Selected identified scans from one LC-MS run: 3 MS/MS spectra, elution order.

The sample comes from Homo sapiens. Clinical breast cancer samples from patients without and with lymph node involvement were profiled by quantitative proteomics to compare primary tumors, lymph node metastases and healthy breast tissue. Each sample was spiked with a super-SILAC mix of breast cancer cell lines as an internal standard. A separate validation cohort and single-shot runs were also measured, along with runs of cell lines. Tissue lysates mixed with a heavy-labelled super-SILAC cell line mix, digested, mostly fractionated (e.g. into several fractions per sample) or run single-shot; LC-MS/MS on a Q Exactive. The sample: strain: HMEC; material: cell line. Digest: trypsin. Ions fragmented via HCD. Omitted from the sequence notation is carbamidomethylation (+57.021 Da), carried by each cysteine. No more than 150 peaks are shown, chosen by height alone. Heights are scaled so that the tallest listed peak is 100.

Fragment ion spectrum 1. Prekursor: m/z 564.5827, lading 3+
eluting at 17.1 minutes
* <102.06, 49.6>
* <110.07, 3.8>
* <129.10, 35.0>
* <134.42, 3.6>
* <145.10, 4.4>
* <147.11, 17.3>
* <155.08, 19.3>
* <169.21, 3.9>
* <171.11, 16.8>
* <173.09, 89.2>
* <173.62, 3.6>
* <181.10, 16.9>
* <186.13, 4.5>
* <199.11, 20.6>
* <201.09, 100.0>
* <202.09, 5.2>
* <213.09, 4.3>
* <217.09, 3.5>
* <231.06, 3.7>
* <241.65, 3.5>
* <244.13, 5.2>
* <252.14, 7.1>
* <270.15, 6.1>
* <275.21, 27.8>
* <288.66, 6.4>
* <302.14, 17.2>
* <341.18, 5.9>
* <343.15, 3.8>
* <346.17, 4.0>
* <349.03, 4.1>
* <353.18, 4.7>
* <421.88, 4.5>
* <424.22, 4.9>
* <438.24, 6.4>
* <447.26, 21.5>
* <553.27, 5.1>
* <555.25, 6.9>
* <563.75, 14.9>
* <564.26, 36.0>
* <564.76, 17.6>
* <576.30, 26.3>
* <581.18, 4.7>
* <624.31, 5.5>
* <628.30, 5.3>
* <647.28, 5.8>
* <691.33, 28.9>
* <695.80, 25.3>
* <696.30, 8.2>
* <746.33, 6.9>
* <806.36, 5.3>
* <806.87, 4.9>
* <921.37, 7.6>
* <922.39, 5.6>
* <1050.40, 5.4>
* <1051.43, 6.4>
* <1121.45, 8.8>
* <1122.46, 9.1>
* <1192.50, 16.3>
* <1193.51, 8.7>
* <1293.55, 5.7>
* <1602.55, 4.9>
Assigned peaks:
y1 +K	147.11
y2 +K	275.21
y4 +GD	447.26
y5 +E	576.30
y5++	288.66
y6 +N[+0.9840]	691.33
y6++	346.17
y7 +D	806.36
y8 +D	921.37
y10 +AE	1121.45
y11 +A	1192.50
y12 +T	1293.55
y12++	647.28
y13++ +P	695.80
y14++ +T	746.33
b2 +AE	201.09
b3 +T	302.14
y1-H2O	129.10
b6-H2O	553.27
b7-H2O	624.31
a2	173.09
internal-TP-CO	171.11
internal-TP-H2O	181.10
internal-TP	199.11
internal-DK	244.13
internal-PTA-H2O	252.14
internal-PTA	270.15
internal-PTAA	341.18
imm. E	102.06
b2 iso1	202.09
y13++ iso1	696.30
y10 iso1	1122.46
y11 iso1	1193.51
First choice: AETPTAAEDDN[+0.9840]EGDKK
Chance of being right: 0.99
Close rivals: n/a

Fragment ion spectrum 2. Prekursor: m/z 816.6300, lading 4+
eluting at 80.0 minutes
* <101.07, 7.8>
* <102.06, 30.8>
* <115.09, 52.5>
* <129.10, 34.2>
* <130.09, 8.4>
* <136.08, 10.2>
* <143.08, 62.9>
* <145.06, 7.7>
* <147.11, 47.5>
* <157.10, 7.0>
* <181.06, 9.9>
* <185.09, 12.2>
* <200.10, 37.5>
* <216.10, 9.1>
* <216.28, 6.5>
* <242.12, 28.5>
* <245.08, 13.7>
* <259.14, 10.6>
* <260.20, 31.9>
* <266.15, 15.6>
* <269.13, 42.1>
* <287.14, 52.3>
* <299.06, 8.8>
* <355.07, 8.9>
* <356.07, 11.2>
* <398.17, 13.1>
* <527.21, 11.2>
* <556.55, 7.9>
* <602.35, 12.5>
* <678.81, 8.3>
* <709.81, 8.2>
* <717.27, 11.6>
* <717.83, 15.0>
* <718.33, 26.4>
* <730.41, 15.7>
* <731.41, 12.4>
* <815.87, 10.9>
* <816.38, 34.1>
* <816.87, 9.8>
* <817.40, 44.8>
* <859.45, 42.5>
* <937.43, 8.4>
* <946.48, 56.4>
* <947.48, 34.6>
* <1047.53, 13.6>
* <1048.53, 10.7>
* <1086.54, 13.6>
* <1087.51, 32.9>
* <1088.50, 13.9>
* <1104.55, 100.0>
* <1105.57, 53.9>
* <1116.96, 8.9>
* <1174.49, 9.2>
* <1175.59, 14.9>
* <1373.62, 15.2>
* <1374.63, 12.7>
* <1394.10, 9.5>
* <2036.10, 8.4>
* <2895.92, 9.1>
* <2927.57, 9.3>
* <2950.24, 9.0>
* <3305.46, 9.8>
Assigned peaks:
y1 +K	147.11
y2 +L	260.20
y5 +NDI	602.35
y6 +Q	730.41
y7 +E	859.45
y8 +S	946.48
y9 +T	1047.53
y10 +G	1104.55
y11 +A	1175.59
b2 +AA	143.08
b3 +G	200.10
b4 +S	287.14
b14	1373.62
y1-H2O	129.10
y1-NH3	130.09
y10-H2O	1086.54
b4-H2O	269.13
b14-NH3++	678.81
a2	115.09
a4	259.14
p++++	816.38
internal-GS	145.06
internal-SP-CO	157.10
internal-SP	185.09
internal-AGS	216.10
internal-GSP	242.12
internal-DE	245.08
internal-PGQD	398.17
internal-PGQDE	527.21
imm. Q	101.07
imm. E	102.06
y6 iso1	731.41
y8 iso1	947.48
y9 iso1	1048.53
b14 iso1	1374.63
First choice: AAGSPSSSDQDEKLPGQDESTAGTSEQNDILK with an M+1 precursor
Chance of being right: 0.85
Close rivals: another sequence or form [0.15]

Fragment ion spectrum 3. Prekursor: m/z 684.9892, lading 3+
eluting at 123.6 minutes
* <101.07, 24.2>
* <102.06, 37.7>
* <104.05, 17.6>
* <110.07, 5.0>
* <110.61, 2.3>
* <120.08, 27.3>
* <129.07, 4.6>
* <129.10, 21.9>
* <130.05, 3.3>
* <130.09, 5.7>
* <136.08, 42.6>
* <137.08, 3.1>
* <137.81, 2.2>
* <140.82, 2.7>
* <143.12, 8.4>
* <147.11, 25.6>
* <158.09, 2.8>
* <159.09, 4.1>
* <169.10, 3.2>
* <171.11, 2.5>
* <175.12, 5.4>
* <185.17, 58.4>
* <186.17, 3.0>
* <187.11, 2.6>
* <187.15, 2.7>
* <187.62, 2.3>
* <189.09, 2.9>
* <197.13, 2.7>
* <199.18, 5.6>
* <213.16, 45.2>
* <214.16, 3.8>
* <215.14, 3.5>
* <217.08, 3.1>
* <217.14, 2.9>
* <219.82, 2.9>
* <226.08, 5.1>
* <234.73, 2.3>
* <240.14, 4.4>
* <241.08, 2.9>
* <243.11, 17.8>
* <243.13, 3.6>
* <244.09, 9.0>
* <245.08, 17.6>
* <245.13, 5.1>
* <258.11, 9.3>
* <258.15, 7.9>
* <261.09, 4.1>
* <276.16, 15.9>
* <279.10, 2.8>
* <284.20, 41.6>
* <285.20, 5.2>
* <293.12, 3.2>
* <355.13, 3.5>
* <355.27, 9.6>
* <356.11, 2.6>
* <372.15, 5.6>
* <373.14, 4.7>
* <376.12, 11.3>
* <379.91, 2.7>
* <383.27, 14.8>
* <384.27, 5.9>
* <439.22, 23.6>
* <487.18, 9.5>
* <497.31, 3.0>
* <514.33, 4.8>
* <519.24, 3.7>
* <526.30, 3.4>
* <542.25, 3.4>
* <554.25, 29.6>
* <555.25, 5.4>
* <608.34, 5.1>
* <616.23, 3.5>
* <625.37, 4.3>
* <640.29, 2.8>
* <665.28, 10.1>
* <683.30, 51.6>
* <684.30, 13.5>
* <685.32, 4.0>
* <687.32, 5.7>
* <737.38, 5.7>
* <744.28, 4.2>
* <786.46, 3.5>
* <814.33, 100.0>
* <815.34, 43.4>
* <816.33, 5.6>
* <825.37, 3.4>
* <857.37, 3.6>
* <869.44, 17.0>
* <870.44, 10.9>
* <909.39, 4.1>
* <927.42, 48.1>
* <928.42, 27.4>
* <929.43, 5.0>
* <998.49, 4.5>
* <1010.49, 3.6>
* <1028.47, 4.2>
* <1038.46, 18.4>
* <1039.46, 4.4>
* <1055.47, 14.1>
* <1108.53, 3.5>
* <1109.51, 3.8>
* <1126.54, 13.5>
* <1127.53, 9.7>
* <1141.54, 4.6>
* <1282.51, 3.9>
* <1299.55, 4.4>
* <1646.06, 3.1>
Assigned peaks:
y1 +K	147.11
y2 +E	276.16
y3 +Y	439.22
y4 +D	554.25
y5 +E	683.30
y6 +M	814.33
y7 +L	927.42
y8 +Q	1055.47
y10 +N[+0.9840]E	1299.55
b2 +VL	213.16
b3 +A	284.20
b4 +V	383.27
b5 +N	497.31
b6 +Q	625.37
b8 +EN[+0.9840]	869.44
b9 +E	998.49
b10 +Q	1126.54
y1-H2O	129.10
y1-NH3	130.09
y2-H2O	258.15
y5-H2O	665.28
y8-NH3	1038.46
y8-H2O++	519.24
b6-NH3	608.34
b7-NH3	737.38
b10-H2O	1108.53
b10-NH3	1109.51
a2	185.17
a4	355.27
internal-AV-CO	143.12
internal-AV	171.11
internal-EN[+0.9840]-CO	217.08
internal-LM-CO	217.14
internal-NQ	243.11
internal-EN[+0.9840]	245.08
internal-LM	245.13
internal-QE	258.11
internal-ME	261.09
internal-DY	279.10
internal-YE	293.12
internal-QEN[+0.9840]-H2O	355.13
internal-NQE	372.15
internal-QEN[+0.9840]	373.14
internal-MED	376.12
internal-NQEN[+0.9840]	487.18
imm. Q	101.07
imm. E	102.06
imm. M	104.05
imm. Y	136.08
imm. Y iso1	137.08
a2 iso1	186.17
b2 iso1	214.16
b3 iso1	285.20
b4 iso1	384.27
y4 iso1	555.25
y5 iso1	684.30
y6 iso1	815.34
y6 iso2	816.33
b8 iso1	870.44
y7 iso1	928.42
y7 iso2	929.43
y8-NH3 iso1	1039.46
b10 iso1	1127.53
First choice: VLAVNQEN[+0.9840]EQLMEDYEK
Chance of being right: 0.99
Close rivals: n/a